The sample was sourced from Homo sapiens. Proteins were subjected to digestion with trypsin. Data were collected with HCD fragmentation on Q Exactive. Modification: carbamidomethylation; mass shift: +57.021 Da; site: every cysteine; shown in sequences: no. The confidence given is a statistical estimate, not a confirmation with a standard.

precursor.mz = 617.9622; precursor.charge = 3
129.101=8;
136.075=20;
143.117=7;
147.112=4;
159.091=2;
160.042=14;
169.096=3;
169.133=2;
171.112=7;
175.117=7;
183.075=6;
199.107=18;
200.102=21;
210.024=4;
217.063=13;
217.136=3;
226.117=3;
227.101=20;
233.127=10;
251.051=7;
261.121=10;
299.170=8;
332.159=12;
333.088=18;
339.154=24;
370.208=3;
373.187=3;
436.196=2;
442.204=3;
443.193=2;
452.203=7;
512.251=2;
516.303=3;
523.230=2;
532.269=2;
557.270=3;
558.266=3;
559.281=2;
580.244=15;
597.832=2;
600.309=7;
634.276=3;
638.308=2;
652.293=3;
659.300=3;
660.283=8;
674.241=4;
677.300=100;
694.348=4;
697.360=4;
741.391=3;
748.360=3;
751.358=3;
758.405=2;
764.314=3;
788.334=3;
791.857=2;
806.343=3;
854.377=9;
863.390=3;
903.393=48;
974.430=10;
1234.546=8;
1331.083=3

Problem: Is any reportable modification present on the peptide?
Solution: No, there is none to report.

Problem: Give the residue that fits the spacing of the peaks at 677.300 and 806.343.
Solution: Spacing 129.043 -> glutamate (E), residue mass 129.043.

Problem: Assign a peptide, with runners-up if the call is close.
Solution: AQVAFTPYAPEPGSTCR (99%)

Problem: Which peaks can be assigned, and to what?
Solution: immonium Y at 136.075; int. VA-28 at 143.117; int. AP at 169.096; int. VA at 171.112; y1 at 175.117; b2-17 at 183.075; int. TP at 199.107; b2 at 200.102; int. PE at 227.101; int. PY-28 at 233.127; int. PY at 261.121; b3 at 299.170; int. PYA at 332.159; y6(2+) at 339.154; b4 at 370.208; y3 at 436.196; y8-18(2+) at 443.193; y8(2+) at 452.203; y4 at 523.230; y5 at 580.244; b6-18 at 600.309; y6 at 677.300; b7-18 at 697.360; y7-18 at 788.334; y7 at 806.343; y8 at 903.393; y9 at 974.430; y11 at 1234.546

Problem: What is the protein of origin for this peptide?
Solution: Tumor necrosis factor receptor superfamily member 1B (TNFRSF1B, P20333), residues 25 to 41.

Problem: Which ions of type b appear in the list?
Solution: b2, b3 and b4.

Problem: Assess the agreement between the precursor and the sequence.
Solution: The calculated value is m/z 617.9613, and the resulting error is +1.4 ppm.